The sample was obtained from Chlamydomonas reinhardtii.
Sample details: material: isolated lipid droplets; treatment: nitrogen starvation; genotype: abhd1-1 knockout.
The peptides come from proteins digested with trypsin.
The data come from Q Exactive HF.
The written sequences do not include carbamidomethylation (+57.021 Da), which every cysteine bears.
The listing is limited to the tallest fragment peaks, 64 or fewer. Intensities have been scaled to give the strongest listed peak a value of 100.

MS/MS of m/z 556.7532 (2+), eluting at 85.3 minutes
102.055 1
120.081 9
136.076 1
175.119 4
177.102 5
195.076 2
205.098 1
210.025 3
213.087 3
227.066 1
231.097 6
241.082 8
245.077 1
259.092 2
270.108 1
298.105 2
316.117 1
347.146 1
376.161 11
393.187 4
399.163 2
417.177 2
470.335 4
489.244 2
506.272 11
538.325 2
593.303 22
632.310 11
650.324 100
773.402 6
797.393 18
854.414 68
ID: EEGFGSLW(+31.99)R (confidence 90%)
Molecular formula: C49H69N13O17; Error: -1.4 ppm; Bonds covered: 7 of 8; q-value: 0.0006; Source protein: ADP,ATP carrier protein (ABT, P27080); Position in protein: 65-73; Protein's organism: Chlamydomonas reinhardtii; Neutral mass: 1111.492 Da
What each peak is: a1 102.055, Imm-F 120.081, y1 175.119, internal GF-CO 177.102, internal GF 205.098, a2 231.097, b2-H2O 241.082, b2 259.092, b3-H2O 298.105, b3 316.117, y2-NH3 376.161, y2 393.187, y3-NH3 489.244, y3 506.272, y4 593.303, y5-H2O 632.310, y5 650.324, y6 797.393, y7 854.414